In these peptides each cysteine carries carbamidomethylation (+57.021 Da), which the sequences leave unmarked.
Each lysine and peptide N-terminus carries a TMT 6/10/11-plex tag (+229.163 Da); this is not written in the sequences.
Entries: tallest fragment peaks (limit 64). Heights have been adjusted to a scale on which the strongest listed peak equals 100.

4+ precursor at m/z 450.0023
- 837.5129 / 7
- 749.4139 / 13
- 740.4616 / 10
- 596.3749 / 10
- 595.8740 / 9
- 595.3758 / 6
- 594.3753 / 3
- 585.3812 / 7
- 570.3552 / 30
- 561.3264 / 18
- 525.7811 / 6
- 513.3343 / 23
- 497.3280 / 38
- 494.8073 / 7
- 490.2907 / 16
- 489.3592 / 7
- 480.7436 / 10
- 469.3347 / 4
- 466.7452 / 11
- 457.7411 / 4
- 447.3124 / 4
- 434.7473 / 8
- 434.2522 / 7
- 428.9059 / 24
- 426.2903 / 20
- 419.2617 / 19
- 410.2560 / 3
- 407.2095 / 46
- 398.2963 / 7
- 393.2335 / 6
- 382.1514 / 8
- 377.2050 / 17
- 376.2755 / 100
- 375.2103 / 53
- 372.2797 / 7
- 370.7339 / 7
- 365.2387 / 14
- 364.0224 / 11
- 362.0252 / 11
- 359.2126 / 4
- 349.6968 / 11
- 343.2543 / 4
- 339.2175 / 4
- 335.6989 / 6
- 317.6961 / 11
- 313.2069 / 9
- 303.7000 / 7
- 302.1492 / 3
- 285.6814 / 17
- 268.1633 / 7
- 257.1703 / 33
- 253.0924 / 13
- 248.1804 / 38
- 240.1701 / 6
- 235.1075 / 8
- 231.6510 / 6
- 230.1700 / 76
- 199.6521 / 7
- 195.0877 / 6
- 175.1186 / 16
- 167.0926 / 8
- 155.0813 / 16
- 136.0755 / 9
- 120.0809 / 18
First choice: M(ox)IAHDFPGIGHK
Match confidence: very strong
Competing matches: none
Elemental formula: C76[13C]8H131N19[15N]2O20S
Theoretical neutral mass: 1795.9809 Da
Precursor mass error: -0.5 ppm
Matched intensity: 61%
Order not fixed by the main ion series: G8-I9
Assigned peaks: 376.2755 [y_1], 513.3343 [y_2], 257.1703 [y_2^2+], 570.3552 [y_3], 285.6814 [y_3^2+], 740.4616 [y_5], 370.7339 [y_5^2+], 837.5129 [y_6], 419.2617 [y_6^2+], 377.2050 [b_1], 490.2907 [b_2], 561.3264 [b_3], 349.6968 [b_4^2+], 407.2095 [b_5^2+], 480.7436 [b_6^2+], 426.2903 [b_2-CH4SO], 497.3280 [b_3-CH4SO], 749.4139 [b_5-CH4SO], 155.0813 [int PG], 167.0926 [int GH-CO], 195.0877 [int GH], 253.0924 [int HD], 268.1633 [int PGI], 302.1492 [int FPG], 120.0809 [immonium F], 230.1700 [tag ion]

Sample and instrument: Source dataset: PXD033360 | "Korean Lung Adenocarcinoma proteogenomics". Taxonomy: Homo sapiens. Cryo-pulverized tissue lysed in 8 M urea, reduced, alkylated, LysC/trypsin digested, TMT 10-plex labelled, high-pH reversed-phase fractionated (24 fractions), nanoLC C18 50 cm, 180 min gradient, Q Exactive DDA HCD. Sample conditions: material: lung tissue; clinical group: never-smoker lung adenocarcinoma without EGFR or ALK alteration; extract: tryptic peptides, high-pH reversed-phase fraction, global proteome; fraction: 6. The protein sample was treated with trypsin for digestion. Spectra from Q Exactive, fragmentation method HCD.